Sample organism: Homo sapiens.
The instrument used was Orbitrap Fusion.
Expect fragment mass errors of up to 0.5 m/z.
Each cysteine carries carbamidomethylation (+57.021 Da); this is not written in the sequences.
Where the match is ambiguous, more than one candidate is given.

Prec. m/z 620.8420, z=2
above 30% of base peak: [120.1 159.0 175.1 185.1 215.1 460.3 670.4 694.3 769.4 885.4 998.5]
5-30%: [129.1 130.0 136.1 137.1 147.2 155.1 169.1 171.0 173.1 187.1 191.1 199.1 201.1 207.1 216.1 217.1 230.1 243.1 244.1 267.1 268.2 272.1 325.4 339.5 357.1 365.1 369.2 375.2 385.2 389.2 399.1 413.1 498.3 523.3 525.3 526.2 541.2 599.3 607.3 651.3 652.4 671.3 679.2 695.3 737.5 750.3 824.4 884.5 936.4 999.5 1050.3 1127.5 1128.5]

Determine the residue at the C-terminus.
That is arginine (R).

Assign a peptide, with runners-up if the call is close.
IENDVATILSR[+10.0083]
Estimated probability: 99%

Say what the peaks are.
ion	m/z
y1 +R[+10.0083]	185.1
y2 +S	272.1
y3 +L	385.2
y4 +I	498.3
y5 +T	599.3
y6 +A	670.4
y7 +V	769.4
y8 +D	884.5
y9 +N	998.5
y10 +E	1127.5
b2 +IE	243.1
b3 +N	357.1
a2	215.1
y6 13C	671.3
y9 13C	999.5

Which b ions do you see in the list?
b2 and b3.

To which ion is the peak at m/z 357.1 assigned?
The peak at m/z 357.1 belongs to b3, i.e. the first 3 residues (IEN), charge 1+.